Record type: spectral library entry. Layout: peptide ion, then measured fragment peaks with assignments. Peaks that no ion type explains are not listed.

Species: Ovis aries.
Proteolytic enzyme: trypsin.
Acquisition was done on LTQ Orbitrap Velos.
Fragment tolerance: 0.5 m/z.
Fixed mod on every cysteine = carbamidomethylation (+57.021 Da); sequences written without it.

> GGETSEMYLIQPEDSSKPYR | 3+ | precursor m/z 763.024
345.21	16	b4
414.22	11	b5-H2O
432.25	15	b5
435.42	13	y3
595.07	49	y10-H2O²⁺
603.88	59	y10²⁺
660.55	78	y11²⁺
674.38	31	b7-H2O
692.16	20	b7
716.91	33	y12²⁺
718.41	15	b13²⁺
737.65	18	y6
798.72	69	y13²⁺
837.35	36	b8-H2O
838.54	9	b8-H2O 13C
855.49	21	b8
856.40	9	b8 13C
864.16	100	y14²⁺
928.70	51	y15²⁺
950.56	18	b9-H2O
951.58	9	b9-H2O 13C
968.61	34	b9
969.45	9	b9 13C
972.31	58	y16²⁺
981.70	9	y8
1022.52	18	y17²⁺
1063.59	11	b10-H2O
1078.68	56	y9
1079.76	9	y9 13C
1081.48	53	b10
1082.68	14	b10 13C
1206.78	9	y10
1209.55	15	b11
1210.70	9	b11 13C
Posterior probability: 99%